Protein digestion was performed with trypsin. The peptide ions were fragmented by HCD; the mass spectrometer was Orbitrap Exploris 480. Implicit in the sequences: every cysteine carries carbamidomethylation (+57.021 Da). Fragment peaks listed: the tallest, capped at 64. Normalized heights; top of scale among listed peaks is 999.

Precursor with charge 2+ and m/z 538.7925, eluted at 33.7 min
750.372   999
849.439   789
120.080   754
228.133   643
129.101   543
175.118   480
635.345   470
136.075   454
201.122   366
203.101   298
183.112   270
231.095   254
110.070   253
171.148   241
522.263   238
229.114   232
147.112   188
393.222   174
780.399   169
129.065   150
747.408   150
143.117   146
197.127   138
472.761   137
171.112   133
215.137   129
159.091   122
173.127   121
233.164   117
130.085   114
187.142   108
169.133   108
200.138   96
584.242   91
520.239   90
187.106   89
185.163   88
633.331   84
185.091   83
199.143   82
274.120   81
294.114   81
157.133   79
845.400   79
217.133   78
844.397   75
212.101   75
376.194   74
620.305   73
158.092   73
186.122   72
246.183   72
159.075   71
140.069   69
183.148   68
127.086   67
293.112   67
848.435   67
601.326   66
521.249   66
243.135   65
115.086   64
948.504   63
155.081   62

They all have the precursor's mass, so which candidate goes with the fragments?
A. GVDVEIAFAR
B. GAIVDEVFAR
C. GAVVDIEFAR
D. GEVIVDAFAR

C
How many b and y ions does each candidate match? 2 for A, 4 for B, 9 for C and 2 for D.

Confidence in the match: firm
Fragment annotation: 750.372 is y6, 849.439 is y7, 120.080 is immonium F, 228.133 is b3, 175.118 is y1, 635.345 is y5, 201.122 is DI-CO internal, 171.148 is VV-CO internal, 522.263 is y4, 229.114 is DI internal, 393.222 is y3, 129.065 is b2, 143.117 is AV-CO internal, 171.112 is AV internal, 200.138 is a3, 199.143 is VV internal, 376.194 is y3-NH3, 158.092 is y1-NH3, 948.504 is y8